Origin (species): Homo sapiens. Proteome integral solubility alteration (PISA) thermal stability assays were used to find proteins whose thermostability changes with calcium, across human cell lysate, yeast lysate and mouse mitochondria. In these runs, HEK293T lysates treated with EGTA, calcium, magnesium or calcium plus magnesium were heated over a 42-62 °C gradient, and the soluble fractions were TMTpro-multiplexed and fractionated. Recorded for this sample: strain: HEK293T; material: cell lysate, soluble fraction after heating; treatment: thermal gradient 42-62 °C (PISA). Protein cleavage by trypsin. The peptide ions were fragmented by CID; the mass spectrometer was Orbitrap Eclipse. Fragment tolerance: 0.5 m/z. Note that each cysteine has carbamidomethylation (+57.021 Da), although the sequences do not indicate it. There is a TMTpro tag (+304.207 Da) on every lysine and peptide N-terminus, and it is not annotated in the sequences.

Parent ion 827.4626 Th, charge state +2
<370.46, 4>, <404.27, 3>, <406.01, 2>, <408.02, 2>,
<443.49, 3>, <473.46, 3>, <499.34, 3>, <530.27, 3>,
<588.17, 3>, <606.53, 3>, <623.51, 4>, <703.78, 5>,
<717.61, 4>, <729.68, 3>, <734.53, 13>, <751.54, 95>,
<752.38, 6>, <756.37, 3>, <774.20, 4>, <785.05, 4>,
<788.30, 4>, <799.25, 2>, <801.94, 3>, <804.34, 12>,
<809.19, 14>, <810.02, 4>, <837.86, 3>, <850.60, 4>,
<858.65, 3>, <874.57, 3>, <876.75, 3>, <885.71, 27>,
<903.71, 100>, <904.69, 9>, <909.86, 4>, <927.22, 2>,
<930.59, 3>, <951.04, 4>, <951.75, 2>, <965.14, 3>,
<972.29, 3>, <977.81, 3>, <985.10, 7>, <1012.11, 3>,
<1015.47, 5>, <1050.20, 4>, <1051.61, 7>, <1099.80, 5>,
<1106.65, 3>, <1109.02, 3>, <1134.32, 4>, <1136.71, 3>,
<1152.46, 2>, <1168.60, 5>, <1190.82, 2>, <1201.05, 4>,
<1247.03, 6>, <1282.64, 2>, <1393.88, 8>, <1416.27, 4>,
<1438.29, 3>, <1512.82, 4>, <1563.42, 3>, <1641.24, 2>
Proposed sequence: DAVITVPVFFNQ
Match probability: 0.99
Modified residues: only the fixed ones
Elemental formula: C72[13C]7H121N15[15N]2O21
Matched intensity: 61%
Bonds covered: 6 of 11
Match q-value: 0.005
Organism: Homo sapiens
Precursor neutral mass: 1652.911 Da
Specificity: one end was not made by the enzyme
Stretches of unproven order: D1-I4, P7-V8, N11-Q12
What each peak is: y6 = 751.54, y7 = 850.60, y8 = 951.75, b5 = 804.34, b6 = 903.71, b8 = 1099.80, b9 = 1247.03, b10 = 1393.88, y6-NH3 = 734.53, b2-H2O = 473.46, b6-H2O = 885.71, y6+i = 752.38, b6+i = 904.69